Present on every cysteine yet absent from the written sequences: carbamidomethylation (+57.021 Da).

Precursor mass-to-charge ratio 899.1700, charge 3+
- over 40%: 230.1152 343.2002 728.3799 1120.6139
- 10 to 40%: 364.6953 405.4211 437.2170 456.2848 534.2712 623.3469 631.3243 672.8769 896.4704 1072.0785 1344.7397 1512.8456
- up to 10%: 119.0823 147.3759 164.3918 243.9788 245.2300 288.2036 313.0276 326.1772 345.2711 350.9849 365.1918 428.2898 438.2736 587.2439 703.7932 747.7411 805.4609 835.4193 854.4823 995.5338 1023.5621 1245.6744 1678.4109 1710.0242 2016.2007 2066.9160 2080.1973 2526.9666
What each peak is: y4 437.22, y5 +P 534.27, y6 +P 631.32, y7 +P 728.38, y7++ 364.70, y9 +PA 896.47, y10 +V 995.53, y20++ 1023.56, y21++ +P 1072.08, y22++ +P 1120.61, b2 +TQ 230.12, b3 +L 343.20, b4 +L 456.28, b3-NH3 326.18, b4-H2O 438.27, a4 428.29
Peptide: TQLLPPPAPTHHPTVIVPAPPPPPSH - 0.90
Mods: none
Chemical formula: C127H195N33O32
Calculated monoisotopic mass: 2694.4646 Da
Error: +8.7 ppm
Protein: Transcription factor AP-4 (TFAP4, Q01664)
Residues the ladder does not order: T1-Q2, P7-I16, P18-A19, P23-H26

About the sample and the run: Species of origin: Homo sapiens. The data were collected using HCD fragmentation.